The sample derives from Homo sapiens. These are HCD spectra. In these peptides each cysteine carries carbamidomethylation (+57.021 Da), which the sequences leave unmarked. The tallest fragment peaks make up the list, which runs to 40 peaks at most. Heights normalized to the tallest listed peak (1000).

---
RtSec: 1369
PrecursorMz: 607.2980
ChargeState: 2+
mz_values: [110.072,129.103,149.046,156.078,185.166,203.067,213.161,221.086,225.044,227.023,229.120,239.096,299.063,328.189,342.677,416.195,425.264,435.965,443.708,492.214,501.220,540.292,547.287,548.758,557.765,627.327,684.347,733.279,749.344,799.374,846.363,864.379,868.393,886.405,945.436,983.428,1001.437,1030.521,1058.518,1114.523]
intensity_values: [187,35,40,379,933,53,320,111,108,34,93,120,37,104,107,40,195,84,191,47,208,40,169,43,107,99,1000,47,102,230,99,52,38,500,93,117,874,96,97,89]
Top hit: VLDSDGSDRLH
Assignment confidence: firm, 99%
Runners-up: nothing close
Mods: none | Molecular formula: C49H80N16O20 | Precursor mass error: +6.6 ppm | Explained intensity: 86% | Cleavages seen: 10 of 10 | Species: Homo sapiens
Annotation: 110.072 is imm. H, 156.078 is y1, 185.166 is a2, 203.067 is int(DS), 213.161 is b2, 229.120 is int(LD), 328.189 is b3, 342.677 is y6(2+), 416.195 is int(GSDR), 425.264 is y3, 443.708 is y8(2+), 492.214 is y9-18(2+), 501.220 is y9(2+), 540.292 is y4, 548.758 is y10-18(2+), 557.765 is y10(2+), 627.327 is y5, 684.347 is y6, 799.374 is y7, 868.393 is y8-18, 886.405 is y8, 945.436 is b9, 983.428 is y9-18, 1001.437 is y9, 1030.521 is a10, 1058.518 is b10, 1114.523 is y10